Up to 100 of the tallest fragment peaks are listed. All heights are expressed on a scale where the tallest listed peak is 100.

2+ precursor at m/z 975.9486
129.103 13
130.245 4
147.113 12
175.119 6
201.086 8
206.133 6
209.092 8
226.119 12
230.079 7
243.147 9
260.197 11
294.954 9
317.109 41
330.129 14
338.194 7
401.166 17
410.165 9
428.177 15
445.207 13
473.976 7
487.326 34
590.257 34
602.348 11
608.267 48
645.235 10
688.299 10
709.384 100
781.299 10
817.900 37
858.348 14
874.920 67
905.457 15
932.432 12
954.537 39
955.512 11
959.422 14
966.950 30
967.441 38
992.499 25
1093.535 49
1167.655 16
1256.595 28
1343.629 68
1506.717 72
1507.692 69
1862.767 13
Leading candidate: SN(deam)NKYSYTSTSDDNLLK
Estimated probability: 95%
Formula: C82H127N21O34; Protein: BTB/POZ domain-containing adapter for CUL3-mediated RhoA degradation protein 1 (KCTD13, Q8WZ19); Protein's organism: Homo sapiens; Measured neutral mass: 1949.883 Da
Assigned peaks:
- y(1), 147.11
- y(2), 260.20
- y(4), 487.33
- y(5), 602.35
- y(8), 905.46
- y(9), 992.50
- y(10), 1093.54
- y(11), 1256.60
- y(12), 1343.63
- y(13), 1506.72
- y(14) 2+, 817.90
- y(15) 2+, 874.92
- y(16) 2+, 932.43
- b(3), 317.11
- b(4), 445.21
- b(5), 608.27
- b(7), 858.35
- b(8), 959.42
- y(1)-H2O, 129.10
- b(4)-NH3, 428.18
- b(5)-H2O, 590.26
- b(14)-NH3 2+, 781.30
- prec-H2O 2+, 966.95
- prec-NH3 2+, 967.44
- internal N(deam)N, 230.08
- internal NK, 243.15

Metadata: Source species: Homo sapiens. The digest was prepared with trypsin. How were the ions fragmented? By HCD.